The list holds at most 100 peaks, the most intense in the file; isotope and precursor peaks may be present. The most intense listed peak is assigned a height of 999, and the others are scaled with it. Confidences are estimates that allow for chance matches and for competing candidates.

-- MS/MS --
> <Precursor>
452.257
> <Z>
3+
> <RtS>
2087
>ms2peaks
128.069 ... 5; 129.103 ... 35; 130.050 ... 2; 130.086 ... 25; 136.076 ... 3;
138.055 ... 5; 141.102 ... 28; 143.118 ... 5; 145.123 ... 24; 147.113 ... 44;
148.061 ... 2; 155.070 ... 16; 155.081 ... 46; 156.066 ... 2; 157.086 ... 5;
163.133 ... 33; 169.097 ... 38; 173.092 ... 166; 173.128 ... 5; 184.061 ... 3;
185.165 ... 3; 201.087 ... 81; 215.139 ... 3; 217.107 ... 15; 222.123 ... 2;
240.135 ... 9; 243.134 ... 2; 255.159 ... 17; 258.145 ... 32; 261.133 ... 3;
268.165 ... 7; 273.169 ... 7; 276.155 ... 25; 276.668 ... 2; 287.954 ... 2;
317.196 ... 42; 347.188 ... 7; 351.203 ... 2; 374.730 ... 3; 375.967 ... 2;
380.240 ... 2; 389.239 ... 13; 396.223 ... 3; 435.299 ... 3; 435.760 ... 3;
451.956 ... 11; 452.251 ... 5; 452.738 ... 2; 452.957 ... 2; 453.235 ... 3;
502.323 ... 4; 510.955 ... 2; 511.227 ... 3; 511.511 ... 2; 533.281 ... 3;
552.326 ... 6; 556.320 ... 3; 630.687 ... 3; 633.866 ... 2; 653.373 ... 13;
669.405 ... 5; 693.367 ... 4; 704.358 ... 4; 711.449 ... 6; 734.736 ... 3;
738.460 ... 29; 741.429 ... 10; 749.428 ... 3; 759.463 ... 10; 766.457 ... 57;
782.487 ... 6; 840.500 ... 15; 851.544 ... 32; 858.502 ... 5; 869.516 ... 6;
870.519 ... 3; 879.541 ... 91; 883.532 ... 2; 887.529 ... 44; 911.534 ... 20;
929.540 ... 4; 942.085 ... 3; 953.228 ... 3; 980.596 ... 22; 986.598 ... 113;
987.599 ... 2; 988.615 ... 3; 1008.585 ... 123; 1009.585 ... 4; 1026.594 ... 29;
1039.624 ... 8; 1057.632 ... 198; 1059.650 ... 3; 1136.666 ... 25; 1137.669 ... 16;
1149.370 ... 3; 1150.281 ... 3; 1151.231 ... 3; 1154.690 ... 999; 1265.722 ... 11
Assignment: AEPAVQRTLLEK - very strong, 99%
Monoisotopic mass: 1353.7616 Da; Intensity explained: 69%; Bond coverage: 9 of 11; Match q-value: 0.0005; Taxon: Homo sapiens; Measured neutral mass: 1353.749 Da; Order not fixed by the main ion series: A1-E2, R7-T8
Peak annotations: y10 1154.690; y9 1057.632; a2 173.092; y8 986.598; b2 201.087; y7 887.529; y1 147.113; int(PA) 169.097; y1-H2O 129.103; y2-H2O 258.145; int(PA-CO) 141.102; y1-NH3 130.086; y2 276.155; int(PAVQRT) 653.373; y3 389.239; y11-H2O 1265.722; y9-H2O 1039.624; int(PAV) 268.165; y7-H2O 869.516; int(PAVQR) 552.326; y4 502.323; int(PAVQ) 396.223; int(TL) 215.139; y7-H2O iso1 870.519; y7-NH3++ 435.760; int(LE) 243.134; y8 iso1 987.599; y6++ 380.240

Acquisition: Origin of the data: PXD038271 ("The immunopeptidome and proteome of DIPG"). Sample organism: Homo sapiens. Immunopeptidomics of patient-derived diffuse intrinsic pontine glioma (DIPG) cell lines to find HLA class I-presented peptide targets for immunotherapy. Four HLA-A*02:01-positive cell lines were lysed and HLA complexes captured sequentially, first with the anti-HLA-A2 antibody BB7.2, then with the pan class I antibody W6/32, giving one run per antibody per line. Conditions of this sample: strain: SU-DIPG35; material: cultured cells; health: diffuse intrinsic pontine glioma; medium: tumor stem medium; extract: HLA-A2 peptide pull-down (BB7.2); method: Q Exactive Plus, nanoLC-MS/MS DDA. Note that the peptides were measured with no protease digestion.